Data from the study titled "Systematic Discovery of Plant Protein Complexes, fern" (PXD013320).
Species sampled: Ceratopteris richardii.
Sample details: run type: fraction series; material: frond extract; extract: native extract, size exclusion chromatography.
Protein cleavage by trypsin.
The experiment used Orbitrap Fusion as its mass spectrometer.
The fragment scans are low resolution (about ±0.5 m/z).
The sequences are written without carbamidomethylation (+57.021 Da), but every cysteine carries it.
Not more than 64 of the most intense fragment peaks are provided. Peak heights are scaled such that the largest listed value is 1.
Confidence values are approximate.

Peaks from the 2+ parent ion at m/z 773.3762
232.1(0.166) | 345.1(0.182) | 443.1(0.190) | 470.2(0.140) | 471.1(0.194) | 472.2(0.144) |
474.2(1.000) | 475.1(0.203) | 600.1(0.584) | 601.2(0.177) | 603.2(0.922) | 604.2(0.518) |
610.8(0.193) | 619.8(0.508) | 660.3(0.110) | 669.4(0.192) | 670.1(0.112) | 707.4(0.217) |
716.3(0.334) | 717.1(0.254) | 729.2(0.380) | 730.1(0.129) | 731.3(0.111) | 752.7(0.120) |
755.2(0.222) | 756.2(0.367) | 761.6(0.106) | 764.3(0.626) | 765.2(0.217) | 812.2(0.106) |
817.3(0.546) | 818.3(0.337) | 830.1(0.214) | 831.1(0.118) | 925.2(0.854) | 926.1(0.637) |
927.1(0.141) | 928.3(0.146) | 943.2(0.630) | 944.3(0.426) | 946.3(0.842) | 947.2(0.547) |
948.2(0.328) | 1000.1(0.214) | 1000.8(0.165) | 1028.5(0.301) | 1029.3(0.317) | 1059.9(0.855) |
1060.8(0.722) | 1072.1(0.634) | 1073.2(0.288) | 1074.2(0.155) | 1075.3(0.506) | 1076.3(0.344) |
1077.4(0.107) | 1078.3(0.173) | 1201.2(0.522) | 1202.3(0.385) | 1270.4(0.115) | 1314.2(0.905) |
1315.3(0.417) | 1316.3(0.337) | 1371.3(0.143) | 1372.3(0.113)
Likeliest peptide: (pyro)-QPVYEETLEELGR
Reliability: high
Mods: cyclisation to pyroglutamate on the N-terminus; Molecular formula: C68H104N16O25; Monoisotopic mass: 1544.7359 Da; Precursor error: +1.3 ppm; Explained intensity: 64%; Bonds covered: 11 of 12; Source protein: peptidylprolyl isomerase (KP509_32G007000, A0A8T2QSX5); Protein positions: 369-381; Precursor neutral mass: 1544.738 Da; Stretches of unproven order: Q1-P2
Peak assignments: {"232.1": "y2", "345.1": "y3", "443.1": "a4", "471.1": "b4", "474.2": "y4", "475.1": "y4 M+1", "600.1": "b5", "601.2": "b5 M+1", "603.2": "y5", "610.8": "y10-18^2", "619.8": "y10^2", "660.3": "y11-18^2", "669.4": "y11^2", "716.3": "y6", "729.2": "b6", "730.1": "b6 M+1", "764.3": "p-18^2", "812.2": "b7-18", "817.3": "y7", "818.3": "y7 M+1", "830.1": "b7", "831.1": "b7 M+1", "928.3": "y8-18", "943.2": "b8", "944.3": "b8 M+1", "946.3": "y8", "947.2": "y8 M+1", "1072.1": "b9", "1073.2": "b9 M+1", "1075.3": "y9", "1076.3": "y9 M+1", "1201.2": "b10", "1202.3": "b10 M+1", "1314.2": "b11", "1315.3": "b11 M+1", "1371.3": "b12", "1372.3": "b12 M+1"}